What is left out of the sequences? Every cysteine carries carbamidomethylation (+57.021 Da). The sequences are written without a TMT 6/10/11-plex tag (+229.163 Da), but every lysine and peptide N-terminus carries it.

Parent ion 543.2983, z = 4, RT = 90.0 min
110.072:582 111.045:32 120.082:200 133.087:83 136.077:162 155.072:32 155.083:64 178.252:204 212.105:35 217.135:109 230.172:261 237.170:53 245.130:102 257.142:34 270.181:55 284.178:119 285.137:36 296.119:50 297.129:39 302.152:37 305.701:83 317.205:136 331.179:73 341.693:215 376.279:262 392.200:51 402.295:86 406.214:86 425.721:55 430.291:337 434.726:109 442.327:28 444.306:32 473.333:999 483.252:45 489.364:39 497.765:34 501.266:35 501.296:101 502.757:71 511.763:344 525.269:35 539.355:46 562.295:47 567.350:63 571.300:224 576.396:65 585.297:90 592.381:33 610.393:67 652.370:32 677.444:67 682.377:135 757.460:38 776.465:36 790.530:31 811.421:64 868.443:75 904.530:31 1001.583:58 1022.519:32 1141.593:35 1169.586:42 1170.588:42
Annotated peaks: y1 +K at 376.28; y2 +P at 473.33; y2++ at 237.17; y3 +H at 610.39; y3++ at 305.70; y4 +F at 757.46; y5 +F at 904.53; y6 +P at 1001.58; y6++ at 501.30; b1 +S at 317.21; b2 +L at 430.29; b3 +H at 567.35; b3++ at 284.18; b4 +D at 682.38; b4++ at 341.69; b5 +E at 811.42; b5++ at 406.21; b6 +G at 868.44; b6++ at 434.73; b7++ +P at 483.25; b8 +G at 1022.52; b8++ at 511.76; b9 +F at 1169.59; b9++ at 585.30; y3-H2O at 592.38; b6-H2O++ at 425.72; b8-H2O++ at 502.76; a2 at 402.30; a3 at 539.36; a9 at 1141.59; internal-GP at 155.08; internal-GPG at 212.11; internal-FP-CO at 217.14; internal-FP at 245.13; internal-FH-CO at 257.14; internal-FH at 285.14; internal-PGF at 302.15; internal-FPF at 392.20; Imm-H at 110.07; Imm-F at 120.08; whole tag at 230.17; b9 iso1 at 1170.59
Sequence: SLHDEGPGFPFFHPK, 0.99
Mods: only the fixed ones; Chemical formula: C98[13C]8H150N22[15N]2O25; Calculated monoisotopic mass: 2169.1413 Da; Error: +10.5 ppm; Explained intensity: 79%; Bonds covered: 14 of 14; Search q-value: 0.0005

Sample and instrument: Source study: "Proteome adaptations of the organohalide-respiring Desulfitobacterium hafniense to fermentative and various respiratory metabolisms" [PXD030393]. The material is from Desulfitobacterium hafniense DCB-2. Sample details: strain: DCB-2; material: cells; extract: OFF-Gel peptide fraction; fraction: 08. Enzyme: trypsin. Mass spectrometer: Orbitrap Fusion Lumos. Fragmentation method: HCD.